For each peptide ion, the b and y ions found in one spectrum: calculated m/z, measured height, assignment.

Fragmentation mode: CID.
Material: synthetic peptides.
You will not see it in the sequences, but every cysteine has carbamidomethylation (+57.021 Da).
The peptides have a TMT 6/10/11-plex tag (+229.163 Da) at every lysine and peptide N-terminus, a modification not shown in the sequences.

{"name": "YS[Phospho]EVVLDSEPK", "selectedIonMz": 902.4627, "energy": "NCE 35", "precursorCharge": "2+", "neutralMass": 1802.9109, "MZ": [376.276, 393.234, 473.328, 560.232, 602.371, 689.274, 788.343, 804.430, 887.411, 917.514, 1000.495, 1016.583, 1115.651, 1202.554, 1244.694, 1331.597, 1411.692, 1428.650], "relInt": [170, 80, 929, 40, 100, 999, 330, 430, 280, 310, 200, 320, 779, 20, 180, 180, 10, 10], "ion": ["y(1)", "b(1)", "y(2)", "b(2)", "y(3)", "b(3)", "b(4)", "y(5)", "b(5)", "y(6)", "b(6)", "y(7)", "y(8)", "b(8)", "y(9)", "b(9)", "y(10)", "b(10)"]}

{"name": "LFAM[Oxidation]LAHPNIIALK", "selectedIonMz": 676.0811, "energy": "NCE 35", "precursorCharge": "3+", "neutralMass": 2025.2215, "MZ": [343.254, 376.276, 489.360, 490.323, 499.334, 515.291, 560.397, 561.360, 567.863, 620.839, 659.924, 708.395, 733.923, 769.442, 786.565, 821.479, 825.984, 842.495, 892.516, 900.608, 997.661, 1029.575], "relInt": [59, 470, 529, 176, 411, 470, 881, 353, 118, 411, 59, 176, 353, 353, 235, 118, 118, 118, 646, 118, 999, 411], "ion": ["b(1)", "y(1)", "y(2)", "b(2)", "y(7) 2+", "b(7) 2+", "y(3)", "b(3)", "y(8) 2+", "b(9) 2+", "y(10) 2+", "b(4)", "b(11) 2+", "b(12) 2+", "y(5)", "b(5)", "b(13) 2+", "y(13) 2+", "b(6)", "y(6)", "y(7)", "b(7)"]}

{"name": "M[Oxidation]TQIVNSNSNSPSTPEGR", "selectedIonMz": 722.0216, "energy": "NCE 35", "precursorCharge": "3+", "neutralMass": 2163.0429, "MZ": [232.140, 361.183, 372.188, 377.206, 415.704, 458.236, 472.725, 478.253, 516.241, 559.283, 573.263, 606.312, 616.779, 646.315, 673.800, 743.368, 779.876, 818.464, 830.400, 894.430, 932.507, 944.443, 1019.539, 1031.475, 1133.582, 1145.518, 1220.614, 1334.657, 1346.593, 1421.689], "relInt": [97, 32, 97, 21, 32, 999, 21, 11, 32, 150, 32, 140, 64, 75, 118, 784, 21, 344, 215, 21, 150, 97, 54, 86, 64, 21, 21, 43, 21, 107], "ion": ["y(2)", "y(3)", "y(7) 2+", "b(1)", "y(8) 2+", "y(4)", "y(9) 2+", "b(2)", "y(10) 2+", "y(5)", "y(11) 2+", "b(3)", "y(12) 2+", "y(6)", "y(13) 2+", "y(7)", "y(15) 2+", "b(5)", "y(8)", "y(17) 2+", "b(6)", "y(9)", "b(7)", "y(10)", "b(8)", "y(11)", "b(9)", "b(10)", "y(13)", "b(11)"]}

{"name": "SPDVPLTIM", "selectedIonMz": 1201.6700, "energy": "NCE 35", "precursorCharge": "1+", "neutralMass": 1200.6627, "MZ": [529.282, 574.327, 628.350, 673.395, 725.403, 838.487, 885.475, 939.535, 1052.619], "relInt": [999, 90, 759, 20, 50, 220, 130, 350, 509], "ion": ["b(3)", "y(5)", "b(4)", "y(6)", "b(5)", "b(6)", "y(8)", "b(7)", "b(8)"]}

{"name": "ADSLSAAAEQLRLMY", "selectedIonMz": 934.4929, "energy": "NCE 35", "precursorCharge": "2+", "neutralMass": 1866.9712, "MZ": [301.207, 416.234, 476.750, 503.266, 582.307, 583.305, 616.350, 695.391, 703.382, 721.894, 726.879, 774.419, 778.436, 823.449, 843.956, 845.457, 916.494, 952.492, 1023.529, 1045.536, 1094.566, 1165.603, 1173.595, 1252.635, 1286.679, 1365.719, 1442.780, 1452.752, 1567.778], "relInt": [70, 649, 20, 230, 90, 20, 230, 80, 260, 719, 30, 290, 290, 400, 999, 529, 260, 130, 240, 390, 300, 260, 160, 460, 100, 140, 10, 769, 150], "ion": ["b(1)", "b(2)", "y(7) 2+", "b(3)", "y(4)", "y(10) 2+", "b(4)", "y(5)", "b(5)", "b(12) 2+", "y(13) 2+", "b(6)", "b(13) 2+", "y(6)", "b(14) 2+", "b(7)", "b(8)", "y(7)", "y(8)", "b(9)", "y(9)", "y(10)", "b(10)", "y(11)", "b(11)", "y(12)", "b(12)", "y(13)", "y(14)"]}

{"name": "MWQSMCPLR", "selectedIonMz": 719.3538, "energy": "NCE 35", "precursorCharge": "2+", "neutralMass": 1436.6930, "MZ": [273.147, 288.203, 361.211, 385.256, 446.212, 539.252, 545.286, 547.290, 675.349, 676.327, 762.381, 763.359, 891.418, 893.421, 1053.452, 1077.497, 1150.505, 1263.589], "relInt": [19, 38, 452, 207, 19, 19, 151, 358, 584, 320, 302, 509, 471, 377, 754, 999, 38, 339], "ion": ["y(4) 2+", "y(2)", "b(1)", "y(3)", "y(7) 2+", "y(8) 2+", "y(4)", "b(2)", "b(3)", "y(5)", "b(4)", "y(6)", "y(7)", "b(5)", "b(6)", "y(8)", "b(7)", "b(8)"]}

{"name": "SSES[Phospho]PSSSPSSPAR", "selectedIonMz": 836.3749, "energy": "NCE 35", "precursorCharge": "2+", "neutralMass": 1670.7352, "MZ": [317.202, 343.209, 394.698, 404.234, 430.241, 438.215, 486.741, 517.273, 533.277, 570.240, 614.326, 634.761, 678.277, 700.275, 701.358, 797.328, 875.422, 884.360, 971.392, 972.474, 1058.424, 1139.473, 1155.477, 1268.516, 1329.541, 1355.547, 1426.594, 1497.631], "relInt": [40, 80, 10, 40, 20, 10, 20, 70, 130, 30, 290, 60, 70, 100, 300, 260, 40, 20, 20, 999, 20, 50, 30, 20, 30, 30, 10, 50], "ion": ["b(1)", "y(3)", "y(8) 2+", "b(2)", "y(4)", "y(9) 2+", "y(10) 2+", "y(5)", "b(3)", "y(11) 2+", "y(6)", "y(12) 2+", "y(13) 2+", "b(4)", "y(7)", "b(5)", "y(9)", "b(6)", "b(7)", "y(10)", "b(8)", "y(11)", "b(9)", "y(12)", "b(11)", "y(13)", "b(12)", "b(13)"]}

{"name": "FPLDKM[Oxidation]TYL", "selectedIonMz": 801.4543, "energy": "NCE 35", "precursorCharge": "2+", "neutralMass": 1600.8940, "MZ": [377.239, 474.291, 530.334, 587.375, 603.852, 613.339, 654.375, 702.402, 735.907, 900.506, 1015.533, 1059.660, 1128.617, 1225.670], "relInt": [549, 20, 120, 60, 100, 170, 150, 999, 420, 549, 50, 10, 10, 609], "ion": ["b(1)", "b(2)", "b(5) 2+", "b(3)", "b(6) 2+", "y(8) 2+", "b(7) 2+", "b(4)", "b(8) 2+", "y(5)", "y(6)", "b(5)", "y(7)", "y(8)"]}

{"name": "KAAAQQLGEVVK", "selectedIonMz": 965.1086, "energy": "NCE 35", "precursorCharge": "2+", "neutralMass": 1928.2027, "MZ": [376.276, 475.344, 528.832, 574.413, 585.374, 587.428, 613.885, 658.465, 678.406, 703.455, 727.940, 729.502, 760.477, 777.474, 800.539, 873.561, 928.598, 1001.619, 1056.657, 1129.678, 1169.741, 1200.715, 1226.762, 1271.752, 1342.789, 1355.805, 1454.873, 1553.942], "relInt": [889, 539, 160, 579, 130, 789, 140, 460, 999, 130, 719, 460, 709, 260, 430, 480, 460, 270, 569, 210, 529, 420, 170, 440, 779, 789, 659, 969], "ion": ["y(1)", "y(2)", "b(6) 2+", "y(3)", "b(7) 2+", "b(1)", "b(8) 2+", "b(2)", "b(9) 2+", "y(4)", "b(10) 2+", "b(3)", "y(5)", "b(11) 2+", "b(4)", "y(6)", "b(5)", "y(7)", "b(6)", "y(8)", "b(7)", "y(9)", "b(8)", "y(10)", "y(11)", "b(9)", "b(10)", "b(11)"]}

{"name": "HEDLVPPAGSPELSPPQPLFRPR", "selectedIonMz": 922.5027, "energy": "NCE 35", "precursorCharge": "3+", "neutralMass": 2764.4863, "MZ": [367.229, 393.243, 428.273, 457.272, 496.272, 505.798, 509.282, 554.325, 573.311, 597.841, 611.299, 616.827, 654.383, 665.354, 718.904, 724.383, 729.875, 767.430, 785.478, 786.417, 810.946, 823.451, 829.933, 839.457, 874.976, 878.459, 972.029, 991.015, 1010.589, 1017.557, 1021.563, 1078.105, 1088.594, 1107.642, 1135.618, 1145.615, 1194.674, 1200.140, 1232.647, 1247.668, 1296.195, 1458.743, 1571.827, 1658.859], "relInt": [59, 35, 12, 12, 106, 24, 12, 200, 12, 47, 517, 24, 188, 12, 24, 282, 47, 141, 59, 47, 24, 694, 24, 47, 59, 47, 999, 24, 47, 24, 200, 976, 12, 118, 247, 24, 24, 259, 47, 59, 71, 35, 24, 24], "ion": ["b(1)", "y(6) 2+", "y(3)", "y(7) 2+", "b(2)", "y(8) 2+", "b(7) 2+", "y(9) 2+", "b(9) 2+", "y(10) 2+", "b(3)", "b(10) 2+", "y(11) 2+", "b(11) 2+", "y(12) 2+", "b(4)", "b(12) 2+", "y(13) 2+", "y(6)", "b(13) 2+", "y(14) 2+", "b(5)", "b(14) 2+", "y(15) 2+", "y(16) 2+", "b(15) 2+", "y(18) 2+", "b(17) 2+", "y(8)", "b(7)", "y(19) 2+", "y(20) 2+", "b(8)", "y(9)", "y(21) 2+", "b(9)", "y(10)", "y(22) 2+", "b(10)", "b(21) 2+", "b(22) 2+", "b(12)", "b(13)", "b(14)"]}